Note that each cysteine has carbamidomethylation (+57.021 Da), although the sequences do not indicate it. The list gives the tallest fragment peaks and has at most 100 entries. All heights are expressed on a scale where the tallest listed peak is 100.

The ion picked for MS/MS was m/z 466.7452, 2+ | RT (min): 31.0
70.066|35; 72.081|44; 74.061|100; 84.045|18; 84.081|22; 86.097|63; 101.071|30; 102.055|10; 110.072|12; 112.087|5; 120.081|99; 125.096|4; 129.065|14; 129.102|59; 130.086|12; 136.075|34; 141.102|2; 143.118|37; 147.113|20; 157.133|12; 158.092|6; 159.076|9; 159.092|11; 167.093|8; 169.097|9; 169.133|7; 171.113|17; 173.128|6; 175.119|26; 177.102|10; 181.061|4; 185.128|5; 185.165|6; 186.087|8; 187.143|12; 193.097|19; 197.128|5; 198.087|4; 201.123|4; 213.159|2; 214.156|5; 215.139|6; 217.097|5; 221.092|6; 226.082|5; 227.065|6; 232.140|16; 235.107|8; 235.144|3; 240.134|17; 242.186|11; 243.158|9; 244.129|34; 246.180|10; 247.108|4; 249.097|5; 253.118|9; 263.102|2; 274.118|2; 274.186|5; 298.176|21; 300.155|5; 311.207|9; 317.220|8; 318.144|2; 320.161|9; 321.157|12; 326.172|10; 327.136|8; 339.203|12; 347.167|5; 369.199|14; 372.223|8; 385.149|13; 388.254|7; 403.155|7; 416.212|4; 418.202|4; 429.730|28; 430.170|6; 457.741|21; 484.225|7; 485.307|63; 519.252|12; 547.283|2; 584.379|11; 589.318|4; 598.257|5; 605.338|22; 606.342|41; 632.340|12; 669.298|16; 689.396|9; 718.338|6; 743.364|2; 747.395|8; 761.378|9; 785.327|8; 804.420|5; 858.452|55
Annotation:
m/z 70.07: imm P
m/z 72.08: imm V
m/z 84.05: imm Q-NH3
m/z 84.08: imm K-NH3
m/z 101.07: a1
m/z 120.08: imm F
m/z 129.10: y1-H2O
m/z 130.09: y1-NH3
m/z 147.11: y1
m/z 226.08: b2-H2O
m/z 227.07: b2-NH3
m/z 240.13: internal-PAA
m/z 243.16: y5++
m/z 246.18: y2
m/z 317.22: y3
m/z 339.20: internal-PAAV
m/z 388.25: y4
m/z 430.17: b4-H2O
m/z 457.74: prec-H2O++
m/z 485.31: y5
m/z 598.26: b6-H2O
m/z 669.30: b7-H2O
m/z 689.40: y7
m/z 804.42: y8
First choice: QDGFPAAVK, probability 0.99
Mods: none | Mass error: -0.5 ppm | Bond coverage: 7 of 8 | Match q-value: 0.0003 | Observed mass: 931.476 Da

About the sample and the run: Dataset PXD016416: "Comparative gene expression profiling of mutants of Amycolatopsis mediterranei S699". Organism: Amycolatopsis mediterranei S699. Recorded for this sample: material: cells. Proteolysis: trypsin. The instrument used was Q Exactive.